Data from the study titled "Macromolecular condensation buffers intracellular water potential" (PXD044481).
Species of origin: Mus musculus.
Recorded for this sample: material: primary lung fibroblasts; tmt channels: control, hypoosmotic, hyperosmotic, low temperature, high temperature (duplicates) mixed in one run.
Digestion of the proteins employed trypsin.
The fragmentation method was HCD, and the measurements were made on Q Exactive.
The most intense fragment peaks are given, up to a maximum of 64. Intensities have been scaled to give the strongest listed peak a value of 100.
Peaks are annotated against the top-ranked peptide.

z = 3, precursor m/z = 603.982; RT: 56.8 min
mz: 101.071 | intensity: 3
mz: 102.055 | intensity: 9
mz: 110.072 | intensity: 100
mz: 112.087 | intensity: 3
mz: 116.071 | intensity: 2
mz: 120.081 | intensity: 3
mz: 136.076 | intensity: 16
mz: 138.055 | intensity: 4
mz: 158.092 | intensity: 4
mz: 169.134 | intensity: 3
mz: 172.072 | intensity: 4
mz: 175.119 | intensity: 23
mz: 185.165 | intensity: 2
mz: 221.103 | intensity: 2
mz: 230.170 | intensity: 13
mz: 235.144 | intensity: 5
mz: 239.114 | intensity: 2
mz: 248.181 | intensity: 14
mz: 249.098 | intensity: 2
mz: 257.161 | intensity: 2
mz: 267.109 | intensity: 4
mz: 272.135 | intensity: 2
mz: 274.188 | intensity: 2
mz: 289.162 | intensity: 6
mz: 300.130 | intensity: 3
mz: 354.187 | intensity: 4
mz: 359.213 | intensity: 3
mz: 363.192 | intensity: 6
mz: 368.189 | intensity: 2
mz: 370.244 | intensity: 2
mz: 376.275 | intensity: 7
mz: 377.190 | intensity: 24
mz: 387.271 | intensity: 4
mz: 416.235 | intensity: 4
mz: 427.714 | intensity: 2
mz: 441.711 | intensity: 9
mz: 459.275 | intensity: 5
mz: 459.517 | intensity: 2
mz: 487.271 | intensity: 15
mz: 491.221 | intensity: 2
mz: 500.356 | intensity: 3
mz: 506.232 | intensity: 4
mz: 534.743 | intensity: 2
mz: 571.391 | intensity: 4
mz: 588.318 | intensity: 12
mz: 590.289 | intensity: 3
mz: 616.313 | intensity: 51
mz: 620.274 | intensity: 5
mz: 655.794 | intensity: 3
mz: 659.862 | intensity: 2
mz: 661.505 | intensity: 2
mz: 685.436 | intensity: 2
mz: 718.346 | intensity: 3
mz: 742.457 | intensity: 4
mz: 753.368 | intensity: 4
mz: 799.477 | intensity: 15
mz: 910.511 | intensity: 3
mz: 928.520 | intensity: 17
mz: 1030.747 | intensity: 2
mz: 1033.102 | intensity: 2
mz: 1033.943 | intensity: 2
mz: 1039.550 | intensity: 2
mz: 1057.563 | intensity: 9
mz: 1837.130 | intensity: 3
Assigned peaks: y1 +R = 175.119, y2 +V = 274.188, y3 +L = 387.271, y4 +I = 500.356, y5 +A = 571.391, y6 +N = 685.436, y7 +G = 742.457, y8 +G = 799.477, y9 +E = 928.520, y10 +E = 1057.563, b1 +[TMT6plex]-E = 359.213, b2 +G = 416.235, b3 +A = 487.271, b4 +E = 616.313, b5 +H = 753.368, b5^2 = 377.190, b6^2 +E = 441.711, b7^2 +E = 506.232, b8^2 +G = 534.743, b10^2 +GN = 620.274, b11^2 +A = 655.794, y1-NH3 = 158.092, y2-NH3 = 257.161, y3-NH3 = 370.244, y9-H2O = 910.511, y10-H2O = 1039.550, b5-H2O^2 = 368.189, a3 = 459.275, a4 = 588.318, GN internal = 172.072, EH-CO internal = 239.114, EH-H2O internal = 249.098, EH internal = 267.109, GGNA internal = 300.130, imm(E) = 102.055, imm(H) = 110.072, imm(R-NH3) = 112.087, cleaved tag = 230.170
Best hit: [TMT6plex]-EGAEHEEGGNAILVR
Match confidence: 99%
Other candidates: -
Modifications: a TMT 6/10/11-plex tag on the N-terminus
Chemical formula: C73[13C]4H125N22[15N]O27
Calculated mass: 1808.9220 Da
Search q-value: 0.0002
Protein match: Peptidyl-glycine alpha-amidating monooxygenase (Pam, P97467)
Residues: 446-460
Organism: Mus musculus
Order not shown by the fragments: none